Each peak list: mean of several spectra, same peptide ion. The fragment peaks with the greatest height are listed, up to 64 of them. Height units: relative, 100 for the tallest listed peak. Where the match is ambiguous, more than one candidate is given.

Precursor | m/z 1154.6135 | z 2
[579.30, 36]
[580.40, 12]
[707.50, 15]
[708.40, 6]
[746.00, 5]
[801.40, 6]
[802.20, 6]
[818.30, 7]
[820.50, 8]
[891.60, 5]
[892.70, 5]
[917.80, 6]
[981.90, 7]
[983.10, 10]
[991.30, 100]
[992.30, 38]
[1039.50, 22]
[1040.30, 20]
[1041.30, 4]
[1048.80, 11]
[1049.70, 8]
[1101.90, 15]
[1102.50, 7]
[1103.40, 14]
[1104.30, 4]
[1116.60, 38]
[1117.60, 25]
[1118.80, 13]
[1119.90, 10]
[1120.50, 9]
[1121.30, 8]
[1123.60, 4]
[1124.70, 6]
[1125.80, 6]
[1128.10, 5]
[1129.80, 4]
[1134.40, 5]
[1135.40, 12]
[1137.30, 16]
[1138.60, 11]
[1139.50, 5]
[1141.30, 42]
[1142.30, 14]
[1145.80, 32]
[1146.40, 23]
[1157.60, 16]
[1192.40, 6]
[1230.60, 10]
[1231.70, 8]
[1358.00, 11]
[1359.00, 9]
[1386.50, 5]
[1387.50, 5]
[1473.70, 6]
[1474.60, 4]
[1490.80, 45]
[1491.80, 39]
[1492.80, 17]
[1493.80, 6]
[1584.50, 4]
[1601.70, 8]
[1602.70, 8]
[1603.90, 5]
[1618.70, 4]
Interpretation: IVDFGSAQPYNPQALKPLGHR
Confidence in the match: confident
Not ruled out: none
From protein: Striated muscle-specific serine/threonine-protein kinase (Speg, Q63638)
Location: 3093-3113
Species: Rattus norvegicus
Ions assigned: {"y5": 579.30, "y5 M+1": 580.40, "y6": 707.50, "y6 M+1": 708.40, "y13^2": 746.00, "b8-NH3": 801.40, "b8": 818.30, "y7": 820.50, "y8": 891.60, "y18^2": 991.30, "y19-H2O^2": 1039.50, "y19^2": 1048.80, "y10": 1116.60, "y10 M+1": 1117.60, "prec-H2O^2": 1145.80, "prec-NH3^2": 1146.40, "b11": 1192.40, "y11": 1230.60, "y11 M+1": 1231.70, "y13-NH3": 1473.70, "y13-NH3 M+1": 1474.60, "y13": 1490.80, "y13 M+1": 1491.80, "b15": 1601.70, "b15 M+1": 1602.70, "y14": 1618.70}

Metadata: Sample source (organism): Rattus norvegicus. Fragmentation: CID. Fragment masses are of low resolution, good to about 0.5 m/z.